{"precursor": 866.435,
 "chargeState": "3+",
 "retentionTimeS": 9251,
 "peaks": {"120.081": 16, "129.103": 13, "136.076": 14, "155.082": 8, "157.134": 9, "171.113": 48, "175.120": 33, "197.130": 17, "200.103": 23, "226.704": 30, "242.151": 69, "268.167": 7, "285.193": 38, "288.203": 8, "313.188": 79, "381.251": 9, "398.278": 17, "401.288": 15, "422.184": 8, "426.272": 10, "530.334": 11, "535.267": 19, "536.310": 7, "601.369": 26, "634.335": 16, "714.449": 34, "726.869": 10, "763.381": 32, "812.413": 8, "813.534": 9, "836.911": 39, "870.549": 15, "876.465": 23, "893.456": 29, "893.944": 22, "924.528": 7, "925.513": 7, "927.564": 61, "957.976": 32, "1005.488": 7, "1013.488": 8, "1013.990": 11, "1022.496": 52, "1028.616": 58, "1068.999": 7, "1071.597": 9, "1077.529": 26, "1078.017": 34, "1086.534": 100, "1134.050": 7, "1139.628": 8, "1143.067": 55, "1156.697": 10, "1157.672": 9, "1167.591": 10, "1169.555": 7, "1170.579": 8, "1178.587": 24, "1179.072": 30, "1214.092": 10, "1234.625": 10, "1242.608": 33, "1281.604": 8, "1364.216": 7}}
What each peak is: none
Suggested sequence: not identified

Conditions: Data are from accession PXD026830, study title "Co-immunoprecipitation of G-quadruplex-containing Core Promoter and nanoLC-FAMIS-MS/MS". Sample source (organism): Homo sapiens. Conditions of this sample: strain: HEK293T; material: nuclear extract; extract: pull-down with biotinylated G4-containing core promoter DNA; treatment: TMPyP4; dose: 20 µM. Digest: trypsin. Spectra were acquired by HCD fragmentation; the instrument was Orbitrap Exploris 480.